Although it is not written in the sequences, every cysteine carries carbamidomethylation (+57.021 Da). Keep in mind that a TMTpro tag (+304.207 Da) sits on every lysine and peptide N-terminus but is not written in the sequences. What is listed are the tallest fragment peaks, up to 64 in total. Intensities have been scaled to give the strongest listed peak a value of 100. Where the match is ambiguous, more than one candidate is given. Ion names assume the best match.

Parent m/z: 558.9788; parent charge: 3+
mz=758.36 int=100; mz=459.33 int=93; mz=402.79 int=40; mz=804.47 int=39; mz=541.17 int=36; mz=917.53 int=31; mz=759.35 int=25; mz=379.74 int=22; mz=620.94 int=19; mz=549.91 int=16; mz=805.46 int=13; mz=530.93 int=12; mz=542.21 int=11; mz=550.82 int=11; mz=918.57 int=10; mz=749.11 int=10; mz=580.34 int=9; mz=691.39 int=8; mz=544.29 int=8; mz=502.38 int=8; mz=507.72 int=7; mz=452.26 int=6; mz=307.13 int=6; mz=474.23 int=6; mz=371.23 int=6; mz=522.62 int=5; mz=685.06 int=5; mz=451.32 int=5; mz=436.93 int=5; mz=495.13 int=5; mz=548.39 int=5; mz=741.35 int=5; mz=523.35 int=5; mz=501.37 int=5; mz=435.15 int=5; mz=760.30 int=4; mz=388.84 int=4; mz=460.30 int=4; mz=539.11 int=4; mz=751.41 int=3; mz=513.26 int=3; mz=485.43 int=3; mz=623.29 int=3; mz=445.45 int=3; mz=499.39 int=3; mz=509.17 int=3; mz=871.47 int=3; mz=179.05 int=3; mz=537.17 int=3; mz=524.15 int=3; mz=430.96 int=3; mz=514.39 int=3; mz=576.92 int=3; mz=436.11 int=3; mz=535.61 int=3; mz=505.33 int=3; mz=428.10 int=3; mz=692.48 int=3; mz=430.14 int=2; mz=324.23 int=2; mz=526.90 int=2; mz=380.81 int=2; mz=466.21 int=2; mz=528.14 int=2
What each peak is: 179.05 -> y1; 307.13 -> y2; 402.79 -> b4++; 435.15 -> y3; 459.33 -> b5++; 544.29 -> b2-H2O; 620.94 -> b8++; 691.39 -> b3; 692.48 -> b3 M+1; 749.11 -> b10++; 758.36 -> y6; 759.35 -> y6 M+1; 804.47 -> b4; 805.46 -> b4 M+1; 871.47 -> y7; 917.53 -> b5; 918.57 -> b5 M+1
Likeliest peptide: WAELLPLLQQC
Confidence in the match: confident, 99%
Modifications: only the fixed ones; Monoisotopic mass: 1673.9136 Da; Precursor error: +0.6 ppm; Share of listed intensity explained: 60%; Backbone bonds with an ion: 6 of 10; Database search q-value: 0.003; Protein match: Ribonuclease inhibitor (RNH1, P13489); Measured neutral mass: 1673.915 Da

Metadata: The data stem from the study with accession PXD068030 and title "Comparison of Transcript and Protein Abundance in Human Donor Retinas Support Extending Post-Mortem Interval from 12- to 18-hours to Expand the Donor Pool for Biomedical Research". Sample organism: Homo sapiens. Peptides were generated by digestion with trypsin. How were the spectra acquired? On Orbitrap Eclipse, using CID. MS2 resolution: low (0.5 m/z tolerance).